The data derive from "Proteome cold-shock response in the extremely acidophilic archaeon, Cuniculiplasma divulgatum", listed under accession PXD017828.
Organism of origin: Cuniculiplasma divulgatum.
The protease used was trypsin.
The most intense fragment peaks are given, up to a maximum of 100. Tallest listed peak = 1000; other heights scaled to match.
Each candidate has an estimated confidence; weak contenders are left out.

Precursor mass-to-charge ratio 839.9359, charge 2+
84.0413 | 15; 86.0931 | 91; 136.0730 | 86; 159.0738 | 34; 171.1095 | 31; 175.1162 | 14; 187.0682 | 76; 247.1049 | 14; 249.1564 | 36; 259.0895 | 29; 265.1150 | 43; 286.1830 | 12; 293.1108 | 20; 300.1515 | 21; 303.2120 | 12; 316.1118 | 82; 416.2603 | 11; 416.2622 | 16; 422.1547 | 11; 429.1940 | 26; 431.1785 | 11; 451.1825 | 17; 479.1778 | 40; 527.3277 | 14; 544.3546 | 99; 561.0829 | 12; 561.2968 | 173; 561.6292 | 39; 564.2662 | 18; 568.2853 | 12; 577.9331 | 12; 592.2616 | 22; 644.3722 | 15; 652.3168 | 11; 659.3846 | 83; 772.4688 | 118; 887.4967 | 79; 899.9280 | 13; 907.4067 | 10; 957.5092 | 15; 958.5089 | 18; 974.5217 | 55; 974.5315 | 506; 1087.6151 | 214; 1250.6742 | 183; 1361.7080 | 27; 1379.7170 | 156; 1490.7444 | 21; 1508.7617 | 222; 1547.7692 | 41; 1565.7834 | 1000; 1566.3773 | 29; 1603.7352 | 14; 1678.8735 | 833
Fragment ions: Y immonium (136.0730), b2 (171.1095), y2-NH3 (286.1830), int EY (293.1108), b3 (300.1515), y2 (303.2120), int GEE (316.1118), int EEY (422.1547), b4 (429.1940), int SDLD (431.1785), int GEEY (479.1778), y4-NH3 (527.3277), y4 (544.3546), a5 (564.2662), b5 (592.2616), y5 (659.3846), y6 (772.4688), y7 (887.4967), b8 (907.4067), y8-NH3 (957.5092), y8-NH3 isotope (958.5089), y8 (974.5217), y9 (1087.6151), y10 (1250.6742), y11-H2O (1361.7080), y11 (1379.7170), y12-H2O (1490.7444), y12 (1508.7617), y13-H2O (1547.7692), y13 (1565.7834), precursor (1678.8735)
Proposed peptide: IGEEYISDLDQLRK - 0.99
Precursor error: -0.1 ppm
Share of listed intensity explained: 74%
Cleavages seen: 11 of 13
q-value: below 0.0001
Protein match: Glycogen phosphorylase, muscle form (PYGM, P00489)
Location: 508-521
Protein's organism: Oryctolagus cuniculus
Precursor neutral mass: 1677.857 Da
Order taken from the database: Q11-L12, R13-K14